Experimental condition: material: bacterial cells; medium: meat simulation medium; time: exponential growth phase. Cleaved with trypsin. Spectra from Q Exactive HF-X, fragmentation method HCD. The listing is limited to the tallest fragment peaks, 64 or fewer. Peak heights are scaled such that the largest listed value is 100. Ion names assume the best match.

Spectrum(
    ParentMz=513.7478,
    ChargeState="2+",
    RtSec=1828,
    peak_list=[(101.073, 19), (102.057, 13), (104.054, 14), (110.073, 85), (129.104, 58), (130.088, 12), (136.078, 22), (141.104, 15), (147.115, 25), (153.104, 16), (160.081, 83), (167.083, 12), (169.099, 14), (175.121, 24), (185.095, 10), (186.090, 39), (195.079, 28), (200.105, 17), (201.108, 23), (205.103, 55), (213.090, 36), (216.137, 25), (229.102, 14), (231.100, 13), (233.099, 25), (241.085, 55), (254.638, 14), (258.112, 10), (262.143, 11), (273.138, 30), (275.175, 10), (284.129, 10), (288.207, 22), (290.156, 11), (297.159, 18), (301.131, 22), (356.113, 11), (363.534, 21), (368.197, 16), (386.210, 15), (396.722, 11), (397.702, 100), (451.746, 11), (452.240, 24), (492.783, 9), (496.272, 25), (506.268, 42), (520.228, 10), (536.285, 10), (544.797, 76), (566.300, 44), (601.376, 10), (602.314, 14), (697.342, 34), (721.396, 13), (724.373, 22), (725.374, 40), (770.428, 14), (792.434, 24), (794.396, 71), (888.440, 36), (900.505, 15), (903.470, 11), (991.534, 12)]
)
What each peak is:
y6++ 397.70
y6 794.40
y1-H2O 129.10
a2 205.10
y4 566.30
y5 697.34
b2 233.10
y1 147.12
imm(Y) 136.08
imm(Q) 101.07
y3-NH3 386.21
imm(M) 104.05
y1-NH3 130.09
y2 275.18
int(PMYQ) 520.23
Proposed peptides:
  MTPMYQQK	99%
Mods: none; Calculated mass: 1025.4674 Da; Mass error: +13.3 ppm; Explained intensity: 31%; Cleavages seen: 5 of 7; Taxon: Leuconostoc gelidum; Neutral mass: 1025.481 Da; Order not shown by the fragments: M1-T2, Y5-Q6